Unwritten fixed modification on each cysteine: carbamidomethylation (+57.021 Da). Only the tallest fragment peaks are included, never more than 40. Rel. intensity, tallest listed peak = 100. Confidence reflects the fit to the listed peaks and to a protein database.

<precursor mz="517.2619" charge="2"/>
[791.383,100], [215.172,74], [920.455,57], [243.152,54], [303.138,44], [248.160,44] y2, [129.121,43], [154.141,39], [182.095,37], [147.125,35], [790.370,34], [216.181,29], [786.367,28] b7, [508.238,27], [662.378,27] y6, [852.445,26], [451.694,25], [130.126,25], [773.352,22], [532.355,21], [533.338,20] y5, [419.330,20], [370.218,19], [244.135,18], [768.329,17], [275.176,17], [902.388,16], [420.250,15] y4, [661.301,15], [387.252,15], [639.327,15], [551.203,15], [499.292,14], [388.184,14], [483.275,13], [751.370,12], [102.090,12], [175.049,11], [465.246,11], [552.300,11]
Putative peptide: ENQELTATK
Confidence: strong
Modifications: none
Formula: C42H72N12O18
Calculated monoisotopic mass: 1032.5088 Da
Precursor mass error: +0.5 ppm
Intensity explained: 12%
Bond coverage: 4 of 8
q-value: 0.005

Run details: Cell lysates digested, fractionated, analysed by LC-MS/MS on an Orbitrap Fusion Lumos. The protein sample was treated with trypsin for digestion. Instrument for these spectra: Orbitrap Fusion Lumos.